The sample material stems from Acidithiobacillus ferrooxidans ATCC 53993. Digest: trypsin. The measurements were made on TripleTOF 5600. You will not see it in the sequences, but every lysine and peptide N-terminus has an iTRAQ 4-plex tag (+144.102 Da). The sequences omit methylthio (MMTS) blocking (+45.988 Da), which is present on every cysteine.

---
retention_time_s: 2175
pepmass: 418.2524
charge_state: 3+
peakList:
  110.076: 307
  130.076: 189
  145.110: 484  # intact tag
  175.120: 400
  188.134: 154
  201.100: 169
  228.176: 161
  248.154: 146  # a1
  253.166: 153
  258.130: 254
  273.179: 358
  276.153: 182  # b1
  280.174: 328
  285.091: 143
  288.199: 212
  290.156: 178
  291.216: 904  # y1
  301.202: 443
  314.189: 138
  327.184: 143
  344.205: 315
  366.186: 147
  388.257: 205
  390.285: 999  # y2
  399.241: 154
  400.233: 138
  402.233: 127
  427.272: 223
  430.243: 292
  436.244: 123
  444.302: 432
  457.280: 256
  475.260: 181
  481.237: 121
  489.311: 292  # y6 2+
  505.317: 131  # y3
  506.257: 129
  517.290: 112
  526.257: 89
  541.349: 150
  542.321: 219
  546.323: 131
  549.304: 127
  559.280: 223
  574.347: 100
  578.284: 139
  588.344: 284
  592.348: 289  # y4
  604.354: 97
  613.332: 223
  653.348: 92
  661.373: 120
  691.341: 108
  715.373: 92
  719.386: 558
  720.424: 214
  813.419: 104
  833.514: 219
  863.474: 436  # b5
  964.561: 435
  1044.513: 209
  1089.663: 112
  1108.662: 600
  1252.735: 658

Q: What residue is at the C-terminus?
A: Lysine, written K.

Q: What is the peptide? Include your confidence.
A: MLKSDVK, 0.99